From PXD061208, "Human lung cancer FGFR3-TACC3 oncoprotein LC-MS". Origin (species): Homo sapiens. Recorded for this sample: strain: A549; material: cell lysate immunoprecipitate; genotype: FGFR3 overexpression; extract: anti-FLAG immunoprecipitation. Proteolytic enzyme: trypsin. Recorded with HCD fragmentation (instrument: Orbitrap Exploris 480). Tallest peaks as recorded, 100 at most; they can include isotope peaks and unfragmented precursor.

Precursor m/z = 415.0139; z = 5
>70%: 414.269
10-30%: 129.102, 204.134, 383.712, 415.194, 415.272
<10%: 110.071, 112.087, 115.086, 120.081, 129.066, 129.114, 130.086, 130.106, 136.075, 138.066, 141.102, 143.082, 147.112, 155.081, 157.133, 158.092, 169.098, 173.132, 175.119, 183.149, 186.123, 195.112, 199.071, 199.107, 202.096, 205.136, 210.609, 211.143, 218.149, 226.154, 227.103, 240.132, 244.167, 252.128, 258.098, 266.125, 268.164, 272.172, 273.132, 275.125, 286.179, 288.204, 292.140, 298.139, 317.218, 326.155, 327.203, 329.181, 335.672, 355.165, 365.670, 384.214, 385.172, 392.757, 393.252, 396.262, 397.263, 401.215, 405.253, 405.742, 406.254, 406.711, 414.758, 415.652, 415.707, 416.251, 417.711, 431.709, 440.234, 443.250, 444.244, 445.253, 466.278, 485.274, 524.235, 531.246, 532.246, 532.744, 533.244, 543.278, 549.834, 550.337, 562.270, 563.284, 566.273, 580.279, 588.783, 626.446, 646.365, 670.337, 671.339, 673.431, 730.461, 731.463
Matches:
#1 HHQQPPHNSLPKPEPEAK [99%]
PTMs: none; Calculated mass: 2070.0395 Da; Error: -3.1 ppm; Matched intensity: 15%; Backbone bonds with an ion: 11 of 17; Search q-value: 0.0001; Measured neutral mass: 2070.033 Da
Identified fragments: 147.112 y(1), 218.149 y(2), 444.244 y(4), 670.337 y(6), 335.672 y(6)^2+, 275.125 b(2), 138.066 b(2)^2+, 202.096 b(3)^2+, 531.246 b(4), 266.125 b(4)^2+, 431.709 b(7)^2+, 326.155 b(8)^3+, 532.246 b(9)^2+, 355.165 b(9)^3+, 588.783 b(10)^2+, 543.278 b(14)^3+, 129.102 y(1)-18, 130.086 y(1)-17, 329.181 y(3)-18, 385.172 b(3)-18, 580.279 b(10)-17^2+, 110.071 Imm-H, 130.106 y(1)-18 isotope, 532.744 b(9)^2+ isotope, 533.244 b(9)^2+ 2nd isotope, 671.339 y(6) isotope